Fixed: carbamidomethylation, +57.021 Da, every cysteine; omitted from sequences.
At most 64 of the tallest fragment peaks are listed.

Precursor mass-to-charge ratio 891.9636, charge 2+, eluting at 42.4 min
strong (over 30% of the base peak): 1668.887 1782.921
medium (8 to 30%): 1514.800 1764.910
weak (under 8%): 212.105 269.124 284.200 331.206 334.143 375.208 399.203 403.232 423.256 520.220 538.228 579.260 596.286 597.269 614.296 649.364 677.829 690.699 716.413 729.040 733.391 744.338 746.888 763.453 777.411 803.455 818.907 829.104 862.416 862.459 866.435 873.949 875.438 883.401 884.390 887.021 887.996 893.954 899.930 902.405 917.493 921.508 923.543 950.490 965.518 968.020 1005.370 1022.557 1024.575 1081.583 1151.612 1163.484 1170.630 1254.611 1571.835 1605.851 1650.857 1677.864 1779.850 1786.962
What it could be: {"NPGPFTFTGTGVYIVGR": "99%"}
Chemical formula: C83H123N21O23
Calculated mass: 1781.9101 Da
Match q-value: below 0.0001
Taxon: Caulobacter vibrioides
Fragment assignments:
- 1782.92: precursor+
- 1668.89: y16+
- 1514.80: y14+
- 921.51: y9+
- 1571.84: y15+
- 1022.56: y10+
- 1650.86: y16-H2O+
- 862.42: b8+
- 763.45: y7+
- 399.20: int(PGPF)
- 614.30: b6+
- 777.41: y15-H2O++
- 596.29: b6-H2O+
- 597.27: b6-NH3+
- 1151.61: y11-H2O+
- 331.21: y3+
- 744.34: b7-NH3+
- 212.11: b2+
- 902.41: b9-NH3+
- 269.12: b3+

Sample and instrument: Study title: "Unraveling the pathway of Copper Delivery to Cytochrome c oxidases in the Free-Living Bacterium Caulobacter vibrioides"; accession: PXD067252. Sampled organism(s): Caulobacter vibrioides NA1000. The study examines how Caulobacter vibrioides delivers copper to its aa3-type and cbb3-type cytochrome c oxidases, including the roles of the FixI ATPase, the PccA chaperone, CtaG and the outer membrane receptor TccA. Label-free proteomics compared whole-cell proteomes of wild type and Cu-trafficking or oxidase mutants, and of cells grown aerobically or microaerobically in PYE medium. The sample: strain: NA1000; material: whole cells. Peptides were generated by digestion with trypsin. MS/MS acquired on timsTOF Pro.